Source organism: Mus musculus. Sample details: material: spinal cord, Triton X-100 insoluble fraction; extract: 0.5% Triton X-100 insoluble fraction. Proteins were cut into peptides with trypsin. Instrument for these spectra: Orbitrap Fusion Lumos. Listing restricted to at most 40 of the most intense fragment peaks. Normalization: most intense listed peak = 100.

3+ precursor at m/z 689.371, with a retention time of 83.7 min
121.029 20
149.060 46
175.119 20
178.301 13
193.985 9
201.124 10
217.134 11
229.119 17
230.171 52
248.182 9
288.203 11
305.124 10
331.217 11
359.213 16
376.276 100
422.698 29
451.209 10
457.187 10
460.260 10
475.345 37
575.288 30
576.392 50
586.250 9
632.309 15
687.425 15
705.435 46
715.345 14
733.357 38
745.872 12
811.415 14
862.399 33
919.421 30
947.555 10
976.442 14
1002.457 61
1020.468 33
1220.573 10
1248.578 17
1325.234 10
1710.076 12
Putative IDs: {"[+229.1629]-ETDGTEGTVEIETVK[+229.1629]": 0.99}
Formula: C82[13C]8H150N18[15N]2O34 | Monoisotopic mass: 2065.0832 Da | Intensity explained: 70% | Backbone bonds with an ion: 14 of 14 | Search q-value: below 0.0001 | Protein's organism: Mus musculus | Order taken from the database: none
Peak labels:
376.276 y1
475.345 y2
576.392 y3
705.435 y4
947.555 y6
359.213 b1
460.260 b2
575.288 b3
632.309 b4
733.357 b5
862.399 b6
919.421 b7
1020.468 b8
1248.578 b10
687.425 y4-H2O
715.345 b5-H2O
1002.457 b8-H2O
331.217 a1
201.124 int TV
229.119 int VE
230.171 tag ion